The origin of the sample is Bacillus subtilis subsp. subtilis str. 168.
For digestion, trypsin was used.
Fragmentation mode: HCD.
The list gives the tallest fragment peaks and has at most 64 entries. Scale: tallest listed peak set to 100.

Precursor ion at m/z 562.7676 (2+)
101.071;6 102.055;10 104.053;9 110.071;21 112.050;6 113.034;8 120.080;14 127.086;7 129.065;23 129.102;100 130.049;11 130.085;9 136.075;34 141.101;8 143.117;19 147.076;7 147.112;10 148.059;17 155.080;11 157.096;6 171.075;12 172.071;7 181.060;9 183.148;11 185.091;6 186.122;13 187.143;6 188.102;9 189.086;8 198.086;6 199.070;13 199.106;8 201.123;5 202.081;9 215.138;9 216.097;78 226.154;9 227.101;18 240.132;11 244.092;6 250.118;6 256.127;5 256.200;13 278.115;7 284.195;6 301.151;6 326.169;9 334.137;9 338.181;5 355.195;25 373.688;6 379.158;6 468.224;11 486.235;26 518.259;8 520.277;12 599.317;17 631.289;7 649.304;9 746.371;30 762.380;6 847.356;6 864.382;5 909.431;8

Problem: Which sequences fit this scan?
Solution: TNYPEKMLE
Confidence in the match: very strong, 99%
Runners-up: none

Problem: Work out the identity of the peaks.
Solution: 102.055 (imm. E), 104.053 (imm. M), 130.049 (y1-18), 136.075 (imm. Y), 148.059 (y1), 188.102 (a2), 198.086 (b2-18), 199.070 (b2-17), 216.097 (b2), 355.195 (int(PEK)), 373.688 (y6^2+), 379.158 (b3), 486.235 (int(PEKM)), 518.259 (int(YPEK)), 520.277 (y4), 599.317 (int(PEKML)), 746.371 (y6), 847.356 (b7-17), 864.382 (b7), 909.431 (y7)

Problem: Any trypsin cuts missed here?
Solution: Missed cleavage count: 1; located after K6.

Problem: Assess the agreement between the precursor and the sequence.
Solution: Using the theoretical m/z of 562.7683, one obtains an error of -1.2 ppm.

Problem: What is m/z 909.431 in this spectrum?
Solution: The ion y7 accounts for m/z 909.431: the last 7 residues (YPEKMLE), charge 1+.

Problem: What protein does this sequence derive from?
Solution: Large ribosomal subunit protein uL13 (rplM, P70974), residues 95 to 103.